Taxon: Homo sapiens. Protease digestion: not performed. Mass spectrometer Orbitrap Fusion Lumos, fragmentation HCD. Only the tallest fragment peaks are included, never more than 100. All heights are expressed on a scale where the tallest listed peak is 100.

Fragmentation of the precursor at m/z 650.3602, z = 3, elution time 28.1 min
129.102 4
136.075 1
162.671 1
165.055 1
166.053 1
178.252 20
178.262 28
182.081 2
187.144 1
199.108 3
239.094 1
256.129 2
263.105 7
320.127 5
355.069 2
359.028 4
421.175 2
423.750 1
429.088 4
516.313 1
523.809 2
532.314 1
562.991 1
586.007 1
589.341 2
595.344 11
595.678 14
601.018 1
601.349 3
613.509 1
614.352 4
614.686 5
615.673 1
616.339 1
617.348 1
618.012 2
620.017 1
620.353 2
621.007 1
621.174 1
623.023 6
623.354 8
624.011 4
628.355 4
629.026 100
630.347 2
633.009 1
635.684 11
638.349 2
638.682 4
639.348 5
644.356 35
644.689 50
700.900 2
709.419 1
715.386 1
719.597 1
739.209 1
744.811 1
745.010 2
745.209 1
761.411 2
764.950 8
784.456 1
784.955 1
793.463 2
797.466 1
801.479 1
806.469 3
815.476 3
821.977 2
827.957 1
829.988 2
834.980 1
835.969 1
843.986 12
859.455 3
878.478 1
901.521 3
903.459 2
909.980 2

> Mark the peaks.
166.053: y1, 263.105: y2, 320.127: y3, 421.175: y4, 903.459: y8, 630.347: y11^2, 423.750: b7^2, 523.809: b9^2, 700.900: b12^2, 764.950: b13^2, 815.476: b14^2, 843.986: b15^2, 199.108: y2-CH4SO, 256.129: y3-CH4SO, 859.455: y15-NH3^2, 909.980: y16-NH3^2, 806.469: b14-H2O^2, 834.980: b15-H2O^2, 187.144: a2, 629.026: prec-CH4SO^3, 644.356: prec-H2O^3, 644.689: prec-NH3^3, 136.075: Y immonium

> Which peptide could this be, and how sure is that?
LTGYRVRVTPKEKTGPM[+15.9949], probability 0.98

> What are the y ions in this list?
y1, y2, y3, y4, y8 and y11.